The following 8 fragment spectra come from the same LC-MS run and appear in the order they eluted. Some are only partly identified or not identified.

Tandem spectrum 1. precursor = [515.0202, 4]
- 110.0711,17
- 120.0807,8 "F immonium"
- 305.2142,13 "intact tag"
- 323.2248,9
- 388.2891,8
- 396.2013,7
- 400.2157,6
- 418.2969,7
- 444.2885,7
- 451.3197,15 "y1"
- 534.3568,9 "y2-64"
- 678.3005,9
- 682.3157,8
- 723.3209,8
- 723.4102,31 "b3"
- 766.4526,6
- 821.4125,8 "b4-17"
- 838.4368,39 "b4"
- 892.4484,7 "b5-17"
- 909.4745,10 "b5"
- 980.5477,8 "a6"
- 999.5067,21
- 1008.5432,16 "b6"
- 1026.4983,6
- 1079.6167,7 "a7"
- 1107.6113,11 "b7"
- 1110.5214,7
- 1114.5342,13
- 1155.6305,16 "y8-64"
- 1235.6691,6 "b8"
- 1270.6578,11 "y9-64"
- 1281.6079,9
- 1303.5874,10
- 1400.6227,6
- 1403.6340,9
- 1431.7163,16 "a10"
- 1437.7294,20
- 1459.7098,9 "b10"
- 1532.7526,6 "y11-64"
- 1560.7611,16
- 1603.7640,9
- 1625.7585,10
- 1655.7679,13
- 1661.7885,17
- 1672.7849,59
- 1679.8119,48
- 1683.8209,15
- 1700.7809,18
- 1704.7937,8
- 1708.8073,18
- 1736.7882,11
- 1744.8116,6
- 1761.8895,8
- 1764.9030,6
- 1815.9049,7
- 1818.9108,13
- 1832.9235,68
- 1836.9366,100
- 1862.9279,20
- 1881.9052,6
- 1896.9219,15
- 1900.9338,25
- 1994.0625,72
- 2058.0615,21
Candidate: [TMTpro]-RFDDAVVQSDM[Oxidation]K[TMTpro] with a sodium ion in place of a proton (+21.982 Da) (unlocalised)
Assignment confidence: 0.90

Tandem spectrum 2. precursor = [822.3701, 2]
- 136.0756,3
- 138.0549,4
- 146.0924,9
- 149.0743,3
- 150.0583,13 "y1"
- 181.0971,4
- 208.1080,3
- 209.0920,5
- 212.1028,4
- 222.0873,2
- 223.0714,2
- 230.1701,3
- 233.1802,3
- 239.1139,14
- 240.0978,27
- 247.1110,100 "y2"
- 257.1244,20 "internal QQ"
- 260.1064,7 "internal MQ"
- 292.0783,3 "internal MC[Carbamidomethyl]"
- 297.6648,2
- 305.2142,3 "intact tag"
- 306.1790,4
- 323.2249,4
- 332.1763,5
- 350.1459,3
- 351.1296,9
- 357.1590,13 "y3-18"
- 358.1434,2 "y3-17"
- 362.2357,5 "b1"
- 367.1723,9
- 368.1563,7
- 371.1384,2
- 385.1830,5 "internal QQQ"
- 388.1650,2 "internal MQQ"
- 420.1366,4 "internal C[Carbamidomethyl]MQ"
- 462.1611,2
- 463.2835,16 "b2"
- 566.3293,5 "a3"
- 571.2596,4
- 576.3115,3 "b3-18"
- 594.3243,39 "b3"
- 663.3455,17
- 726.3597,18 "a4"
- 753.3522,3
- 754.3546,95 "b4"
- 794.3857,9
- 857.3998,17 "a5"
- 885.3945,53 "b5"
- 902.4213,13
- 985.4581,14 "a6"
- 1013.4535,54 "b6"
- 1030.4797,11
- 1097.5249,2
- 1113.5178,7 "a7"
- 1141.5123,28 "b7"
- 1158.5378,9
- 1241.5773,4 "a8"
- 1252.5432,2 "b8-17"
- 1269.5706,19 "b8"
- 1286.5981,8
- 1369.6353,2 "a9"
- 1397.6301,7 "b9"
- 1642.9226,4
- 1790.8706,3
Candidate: [TMTpro]-GTMC[Carbamidomethyl]MQQQQPM
Assignment confidence: 0.99

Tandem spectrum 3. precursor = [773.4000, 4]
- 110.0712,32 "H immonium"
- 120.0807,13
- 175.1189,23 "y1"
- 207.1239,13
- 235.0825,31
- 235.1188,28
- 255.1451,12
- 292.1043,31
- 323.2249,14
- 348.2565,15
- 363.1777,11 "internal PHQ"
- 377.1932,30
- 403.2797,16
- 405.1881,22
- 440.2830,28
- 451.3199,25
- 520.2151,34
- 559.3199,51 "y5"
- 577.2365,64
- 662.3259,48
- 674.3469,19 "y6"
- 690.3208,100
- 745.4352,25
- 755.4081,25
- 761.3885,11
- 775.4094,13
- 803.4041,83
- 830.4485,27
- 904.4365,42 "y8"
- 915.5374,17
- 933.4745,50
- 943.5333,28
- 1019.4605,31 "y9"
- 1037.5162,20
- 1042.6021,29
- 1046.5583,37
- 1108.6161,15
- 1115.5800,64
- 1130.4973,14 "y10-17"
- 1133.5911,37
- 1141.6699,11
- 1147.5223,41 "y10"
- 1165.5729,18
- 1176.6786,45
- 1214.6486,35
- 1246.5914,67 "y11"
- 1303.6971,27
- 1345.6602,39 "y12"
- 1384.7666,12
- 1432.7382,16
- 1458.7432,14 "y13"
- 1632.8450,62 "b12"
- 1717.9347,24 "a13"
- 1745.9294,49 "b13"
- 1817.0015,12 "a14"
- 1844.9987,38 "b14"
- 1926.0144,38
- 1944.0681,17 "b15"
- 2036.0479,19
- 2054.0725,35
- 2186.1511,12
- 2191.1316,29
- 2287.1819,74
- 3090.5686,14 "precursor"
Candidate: [TMTpro]-HN[Ammonia-loss]GIDGLIPHQYIVVQDTEDGVVER
Assignment confidence: 0.25
Next best: [TMTpro]-HNGIDGLIPHQ[Ammonia-loss]YIVVQDTEDGVVER 0.10; none of these 0.65
The peaks do not settle the modification site.

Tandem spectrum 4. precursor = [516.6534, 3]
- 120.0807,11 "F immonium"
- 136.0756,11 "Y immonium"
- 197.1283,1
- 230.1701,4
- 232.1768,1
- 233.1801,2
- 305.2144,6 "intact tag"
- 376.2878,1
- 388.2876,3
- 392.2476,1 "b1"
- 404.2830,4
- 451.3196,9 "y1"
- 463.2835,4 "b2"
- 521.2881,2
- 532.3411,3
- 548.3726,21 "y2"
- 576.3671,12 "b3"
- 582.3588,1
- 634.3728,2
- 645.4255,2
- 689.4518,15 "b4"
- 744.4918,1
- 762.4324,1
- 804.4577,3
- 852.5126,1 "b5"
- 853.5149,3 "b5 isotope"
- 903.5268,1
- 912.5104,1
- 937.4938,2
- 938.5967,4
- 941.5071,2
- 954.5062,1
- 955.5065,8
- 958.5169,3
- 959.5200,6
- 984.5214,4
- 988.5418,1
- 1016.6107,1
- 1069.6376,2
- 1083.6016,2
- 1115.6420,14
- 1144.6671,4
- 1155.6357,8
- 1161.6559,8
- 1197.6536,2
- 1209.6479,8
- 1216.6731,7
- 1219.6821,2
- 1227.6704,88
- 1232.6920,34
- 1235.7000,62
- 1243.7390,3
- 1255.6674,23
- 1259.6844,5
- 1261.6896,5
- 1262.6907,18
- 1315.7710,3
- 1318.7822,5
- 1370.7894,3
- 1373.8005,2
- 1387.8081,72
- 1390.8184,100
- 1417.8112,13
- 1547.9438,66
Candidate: [TMTpro]-SAILYFPK[TMTpro] isolated at M+1
Assignment confidence: 0.85
Next best: none of these 0.15

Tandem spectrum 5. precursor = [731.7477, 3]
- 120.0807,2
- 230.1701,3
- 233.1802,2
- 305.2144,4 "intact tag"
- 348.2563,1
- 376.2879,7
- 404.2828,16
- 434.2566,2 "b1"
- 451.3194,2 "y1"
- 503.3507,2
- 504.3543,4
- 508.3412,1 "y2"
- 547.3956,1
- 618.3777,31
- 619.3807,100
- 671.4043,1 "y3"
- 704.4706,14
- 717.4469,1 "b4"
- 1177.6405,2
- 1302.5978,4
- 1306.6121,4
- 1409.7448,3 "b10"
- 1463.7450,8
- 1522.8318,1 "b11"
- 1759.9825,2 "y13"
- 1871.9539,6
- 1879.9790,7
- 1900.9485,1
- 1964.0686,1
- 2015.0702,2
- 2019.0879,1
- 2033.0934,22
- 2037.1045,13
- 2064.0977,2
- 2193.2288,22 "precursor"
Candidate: [TMTpro]-EIGLLADEIEIYGK[TMTpro] with a sodium ion in place of a proton (+21.982 Da); the site is not settled
Assignment confidence: 0.40
Next best: none of these 0.60

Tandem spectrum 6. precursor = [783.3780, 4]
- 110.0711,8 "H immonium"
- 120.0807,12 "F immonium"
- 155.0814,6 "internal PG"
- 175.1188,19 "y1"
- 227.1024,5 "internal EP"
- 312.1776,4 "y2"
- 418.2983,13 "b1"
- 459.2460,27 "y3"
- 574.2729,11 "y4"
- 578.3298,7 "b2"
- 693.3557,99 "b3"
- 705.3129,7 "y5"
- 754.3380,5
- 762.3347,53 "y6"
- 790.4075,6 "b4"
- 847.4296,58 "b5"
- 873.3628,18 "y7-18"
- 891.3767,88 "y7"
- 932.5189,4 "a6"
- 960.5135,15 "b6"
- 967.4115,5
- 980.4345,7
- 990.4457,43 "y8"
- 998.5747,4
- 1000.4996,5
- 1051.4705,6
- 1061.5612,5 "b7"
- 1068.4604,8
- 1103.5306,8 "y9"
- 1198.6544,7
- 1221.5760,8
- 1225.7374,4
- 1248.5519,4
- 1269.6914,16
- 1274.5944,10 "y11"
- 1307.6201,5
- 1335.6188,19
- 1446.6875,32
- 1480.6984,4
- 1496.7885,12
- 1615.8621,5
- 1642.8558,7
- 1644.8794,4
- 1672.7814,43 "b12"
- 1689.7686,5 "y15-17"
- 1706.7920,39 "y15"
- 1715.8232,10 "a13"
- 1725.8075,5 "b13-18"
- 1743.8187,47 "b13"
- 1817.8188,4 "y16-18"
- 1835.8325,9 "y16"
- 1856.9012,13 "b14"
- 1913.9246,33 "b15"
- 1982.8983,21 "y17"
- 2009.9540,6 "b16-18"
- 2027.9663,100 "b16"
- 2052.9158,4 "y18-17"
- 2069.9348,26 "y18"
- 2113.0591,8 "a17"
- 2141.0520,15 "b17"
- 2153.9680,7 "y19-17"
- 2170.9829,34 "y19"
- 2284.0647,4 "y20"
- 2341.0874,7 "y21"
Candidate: [TMTpro]-IC[Carbamidomethyl]DPGLTSFEPEALGNLVEGMDFHR with a sodium ion in place of a proton (+21.982 Da); the site is not settled
Assignment confidence: 0.90

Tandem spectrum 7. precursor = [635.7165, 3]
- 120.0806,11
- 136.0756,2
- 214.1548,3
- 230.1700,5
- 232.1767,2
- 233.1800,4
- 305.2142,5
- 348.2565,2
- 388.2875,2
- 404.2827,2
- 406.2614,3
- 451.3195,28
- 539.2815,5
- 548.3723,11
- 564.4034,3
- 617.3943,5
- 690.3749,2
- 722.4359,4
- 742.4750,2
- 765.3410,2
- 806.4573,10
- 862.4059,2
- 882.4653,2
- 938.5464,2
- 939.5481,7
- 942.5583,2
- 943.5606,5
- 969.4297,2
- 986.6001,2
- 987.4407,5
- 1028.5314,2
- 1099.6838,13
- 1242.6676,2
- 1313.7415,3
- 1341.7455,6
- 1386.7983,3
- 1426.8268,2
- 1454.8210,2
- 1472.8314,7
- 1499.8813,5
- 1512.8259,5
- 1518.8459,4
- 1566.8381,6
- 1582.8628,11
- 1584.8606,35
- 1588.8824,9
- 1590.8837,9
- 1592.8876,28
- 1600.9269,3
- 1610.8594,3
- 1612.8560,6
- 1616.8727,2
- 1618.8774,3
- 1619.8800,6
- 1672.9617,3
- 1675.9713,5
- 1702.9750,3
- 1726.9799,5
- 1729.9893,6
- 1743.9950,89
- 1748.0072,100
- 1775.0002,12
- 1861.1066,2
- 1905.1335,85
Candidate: not identified

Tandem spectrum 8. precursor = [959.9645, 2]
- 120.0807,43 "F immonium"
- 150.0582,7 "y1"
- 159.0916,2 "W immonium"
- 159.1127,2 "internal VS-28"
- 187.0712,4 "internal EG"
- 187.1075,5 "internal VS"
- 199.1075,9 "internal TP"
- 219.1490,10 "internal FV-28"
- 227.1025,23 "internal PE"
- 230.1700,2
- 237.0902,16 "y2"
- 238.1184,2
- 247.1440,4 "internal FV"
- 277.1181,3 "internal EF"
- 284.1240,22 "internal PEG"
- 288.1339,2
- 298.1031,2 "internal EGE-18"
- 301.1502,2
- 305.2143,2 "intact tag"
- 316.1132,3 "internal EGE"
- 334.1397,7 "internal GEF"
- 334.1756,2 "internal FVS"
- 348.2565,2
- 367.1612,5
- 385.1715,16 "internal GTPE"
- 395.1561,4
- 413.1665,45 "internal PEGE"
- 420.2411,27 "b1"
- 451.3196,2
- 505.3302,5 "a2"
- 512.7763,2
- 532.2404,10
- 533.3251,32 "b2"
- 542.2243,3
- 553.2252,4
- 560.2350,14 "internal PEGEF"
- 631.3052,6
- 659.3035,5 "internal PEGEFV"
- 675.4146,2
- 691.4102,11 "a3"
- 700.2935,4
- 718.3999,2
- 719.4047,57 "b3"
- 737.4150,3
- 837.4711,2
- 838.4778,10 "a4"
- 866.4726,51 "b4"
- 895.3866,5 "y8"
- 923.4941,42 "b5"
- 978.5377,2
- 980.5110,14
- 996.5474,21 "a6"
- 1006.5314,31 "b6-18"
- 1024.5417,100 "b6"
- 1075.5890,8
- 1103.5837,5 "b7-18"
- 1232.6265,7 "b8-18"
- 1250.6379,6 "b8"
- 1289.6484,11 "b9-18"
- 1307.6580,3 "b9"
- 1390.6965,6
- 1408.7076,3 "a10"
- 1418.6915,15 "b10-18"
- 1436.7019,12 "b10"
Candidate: [TMTpro]-DIWFGTPEGEFVSM
Assignment confidence: 0.99

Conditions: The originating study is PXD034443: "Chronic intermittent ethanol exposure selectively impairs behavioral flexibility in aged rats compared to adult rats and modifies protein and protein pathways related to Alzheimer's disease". Sample source (organism): Rattus norvegicus. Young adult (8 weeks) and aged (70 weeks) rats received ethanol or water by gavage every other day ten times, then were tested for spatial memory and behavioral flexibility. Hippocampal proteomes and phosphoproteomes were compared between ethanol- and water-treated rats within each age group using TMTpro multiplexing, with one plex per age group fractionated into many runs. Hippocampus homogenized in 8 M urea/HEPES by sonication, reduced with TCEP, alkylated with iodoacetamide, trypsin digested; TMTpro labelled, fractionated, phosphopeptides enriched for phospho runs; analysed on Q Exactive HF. Sample conditions: material: hippocampus; time: aged (70 weeks old at start); tmt mix: ethanol gavage and water gavage rats; fraction: 22. Enzymatic digestion was performed using trypsin. The instrument in this experiment was Q Exactive HF.